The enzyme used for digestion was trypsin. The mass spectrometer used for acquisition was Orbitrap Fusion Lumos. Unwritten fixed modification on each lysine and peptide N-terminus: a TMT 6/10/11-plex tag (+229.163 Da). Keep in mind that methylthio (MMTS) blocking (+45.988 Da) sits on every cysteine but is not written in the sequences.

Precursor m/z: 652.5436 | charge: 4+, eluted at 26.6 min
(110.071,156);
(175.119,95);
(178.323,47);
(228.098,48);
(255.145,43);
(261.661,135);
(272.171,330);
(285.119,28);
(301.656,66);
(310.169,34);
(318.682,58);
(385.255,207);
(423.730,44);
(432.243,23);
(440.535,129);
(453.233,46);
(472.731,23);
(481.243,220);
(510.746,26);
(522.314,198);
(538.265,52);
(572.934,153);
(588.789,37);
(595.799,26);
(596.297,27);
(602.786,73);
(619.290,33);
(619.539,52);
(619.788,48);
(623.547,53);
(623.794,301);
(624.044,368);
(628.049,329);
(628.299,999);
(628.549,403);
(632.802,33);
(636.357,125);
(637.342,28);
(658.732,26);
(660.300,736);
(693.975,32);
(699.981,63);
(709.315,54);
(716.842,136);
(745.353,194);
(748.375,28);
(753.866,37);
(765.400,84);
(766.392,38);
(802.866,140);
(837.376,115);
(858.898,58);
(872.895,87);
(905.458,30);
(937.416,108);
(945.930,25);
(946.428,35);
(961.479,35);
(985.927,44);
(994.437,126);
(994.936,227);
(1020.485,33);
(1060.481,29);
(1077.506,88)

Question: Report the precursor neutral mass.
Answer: 2606.145 Da = 4 × (m/z − 1.00728).

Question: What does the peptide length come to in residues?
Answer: It contains 20 residues.

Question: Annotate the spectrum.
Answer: 175.119 is y1; 272.171 is y2; 385.255 is y3; 522.314 is y4; 261.661 is y4^2+; 636.357 is y5; 318.682 is y5^2+; 765.400 is y6; 423.730 is b5^2+; 961.479 is b6; 481.243 is b6^2+; 538.265 is b7^2+; 602.786 is b8^2+; 660.300 is b9^2+; 440.535 is b9^3+; 716.842 is b10^2+; 745.353 is b11^2+; 802.866 is b12^2+; 255.145 is y2-NH3; 310.169 is y5-NH3^2+; 748.375 is y6-NH3; 905.458 is y8-H3PO4; 453.233 is y8-H3PO4^2+; 1020.485 is y9-H3PO4; 510.746 is y9-H3PO4^2+; 1077.506 is y10-H3PO4; 595.799 is y11-H3PO4^2+; 472.731 is b6-NH3^2+; 837.376 is b13-H3PO4^2+; 872.895 is b14-H3PO4^2+; 937.416 is b15-H3PO4^2+; 994.437 is b16-H3PO4^2+; 628.049 is precursor-H3PO4^4+; 110.071 is imm(H); 596.297 is y11-H3PO4^2+ iso1; 994.936 is b16-H3PO4^2+ iso1

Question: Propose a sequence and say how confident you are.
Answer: GHREHDNEDLGDS[Phospho]AENHLPR
Confidence: almost certain

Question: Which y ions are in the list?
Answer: y1, y2, y3, y4, y5 and y6.

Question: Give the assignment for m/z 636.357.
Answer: At m/z 636.357 the ion is y5, which denotes the last 5 residues (NHLPR), charge 1+.